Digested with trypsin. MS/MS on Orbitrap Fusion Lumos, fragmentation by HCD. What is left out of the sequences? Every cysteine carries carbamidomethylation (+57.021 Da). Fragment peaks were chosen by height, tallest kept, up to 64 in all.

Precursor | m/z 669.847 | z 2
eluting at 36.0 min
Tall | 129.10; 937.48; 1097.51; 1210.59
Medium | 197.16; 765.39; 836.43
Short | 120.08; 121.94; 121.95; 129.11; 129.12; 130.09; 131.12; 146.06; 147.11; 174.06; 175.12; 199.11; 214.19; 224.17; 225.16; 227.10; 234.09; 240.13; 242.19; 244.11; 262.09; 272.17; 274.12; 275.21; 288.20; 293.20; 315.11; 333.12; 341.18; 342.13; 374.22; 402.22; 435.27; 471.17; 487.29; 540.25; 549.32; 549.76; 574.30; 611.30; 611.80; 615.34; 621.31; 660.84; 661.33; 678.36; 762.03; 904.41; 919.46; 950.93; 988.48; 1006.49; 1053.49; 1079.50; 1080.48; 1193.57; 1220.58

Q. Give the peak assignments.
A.
y1 175.12
y2 288.20
y3 435.27
y4 549.32
y5 678.36
y6 765.39
y7 836.43
y8 937.48
y9 1097.51
y10 1210.59
b2 242.19
b3 402.22
b5 574.30
b6 661.33
b8 904.41
y8-H2O 919.46
y9-H2O 1079.50
y9-NH3 1080.48
y9-H2O 2+ 540.25
y10-NH3 1193.57
b2-H2O 224.17
b2-NH3 225.16
a2 214.19
a3 374.22
precursor-H2O 2+ 660.84
CT-CO internal 234.09
CT internal 262.09
IC internal 274.12
CTA-H2O internal 315.11
CTA internal 333.12
F immonium 120.08
R immonium 129.11

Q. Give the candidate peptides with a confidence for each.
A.
1) KICTASENFLR (confident)

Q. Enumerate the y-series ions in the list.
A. y1, y2, y3, y4, y5, y6, y7, y8, y9 and y10.

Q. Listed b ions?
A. b2, b3, b5, b6 and b8.

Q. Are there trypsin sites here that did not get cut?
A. 1, C-terminal to K1.

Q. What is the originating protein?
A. Neuronal membrane glycoprotein M6-a (Gpm6a, P35802), residues 190 to 200.